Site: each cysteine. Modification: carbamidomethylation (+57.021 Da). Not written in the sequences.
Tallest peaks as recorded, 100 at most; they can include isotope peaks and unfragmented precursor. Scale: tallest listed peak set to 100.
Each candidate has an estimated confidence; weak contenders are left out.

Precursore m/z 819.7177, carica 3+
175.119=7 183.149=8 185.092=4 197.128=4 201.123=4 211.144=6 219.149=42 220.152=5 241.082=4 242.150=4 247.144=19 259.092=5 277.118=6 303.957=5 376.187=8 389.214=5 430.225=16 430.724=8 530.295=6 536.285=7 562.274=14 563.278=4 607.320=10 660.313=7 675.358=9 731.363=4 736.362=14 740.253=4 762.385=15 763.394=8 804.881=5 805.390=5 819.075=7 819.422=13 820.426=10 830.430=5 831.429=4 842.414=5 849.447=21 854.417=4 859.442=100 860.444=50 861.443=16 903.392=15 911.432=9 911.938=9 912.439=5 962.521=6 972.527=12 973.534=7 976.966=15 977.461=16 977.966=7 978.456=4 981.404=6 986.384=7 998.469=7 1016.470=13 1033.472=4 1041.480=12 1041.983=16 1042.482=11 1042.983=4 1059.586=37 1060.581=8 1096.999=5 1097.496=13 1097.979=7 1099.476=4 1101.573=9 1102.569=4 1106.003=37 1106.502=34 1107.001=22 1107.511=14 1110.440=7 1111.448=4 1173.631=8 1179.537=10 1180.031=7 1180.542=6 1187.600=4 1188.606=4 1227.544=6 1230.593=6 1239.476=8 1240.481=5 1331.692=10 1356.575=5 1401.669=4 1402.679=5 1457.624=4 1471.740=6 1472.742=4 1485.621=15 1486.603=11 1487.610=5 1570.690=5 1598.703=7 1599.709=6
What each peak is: y1 at 175.119 | LP-CO internal at 183.149 | PS internal at 185.092 | SL internal at 201.123 | LP internal at 211.144 | a2 at 219.149 | a2 13C at 220.152 | EE-H2O internal at 241.082 | LQ internal at 242.150 | b2 at 247.144 | EE internal at 259.092 | FE internal at 277.118 | b3 at 376.187 | y7++ at 430.225 | y7++ 13C at 430.724 | y4 at 562.274 | y4 13C at 563.278 | y5 at 675.358 | y6 at 762.385 | y6 13C at 763.394 | y13++ at 804.881 | y13++ 13C at 805.390 | y7-NH3 at 842.414 | y14++ at 854.417 | y7 at 859.442 | y7 13C at 860.444 | y7 13C2 at 861.443 | y15++ at 911.432 | y15++ 13C at 911.938 | y15++ 13C2 at 912.439 | y8 at 972.527 | y8 13C at 973.534 | y16++ at 976.966 | y16++ 13C at 977.461 | y16++ 13C2 at 977.966 | b8 at 986.384 | y17++ at 1041.480 | y17++ 13C at 1041.983 | y17++ 13C2 at 1042.482 | y17++ 13C3 at 1042.983 | y18-H2O++ at 1096.999 | y18-NH3++ at 1097.496 | b9 at 1099.476 | y9 at 1101.573 | y9 13C at 1102.569 | y18++ at 1106.003 | y18++ 13C at 1106.502 | y18++ 13C2 at 1107.001 | y18++ 13C3 at 1107.511 | y19++ at 1179.537 | y19++ 13C at 1180.031 | y19++ 13C2 at 1180.542 | b10 at 1227.544 | b11 at 1356.575 | a12 at 1457.624 | y12 at 1471.740 | y12 13C at 1472.742 | b12 at 1485.621 | b13 at 1598.703 | b13 13C at 1599.709
Proposed sequence: VFEEMNVDLQEELPSLWNSR, carrying a sodium ion in place of a proton (+21.982 Da) at an undetermined site 90%
Measured neutral mass: 2456.131 Da

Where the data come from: The sample material stems from Mus musculus. Peptides were produced with trypsin as the protease. Acquisition: HCD on Q Exactive HF.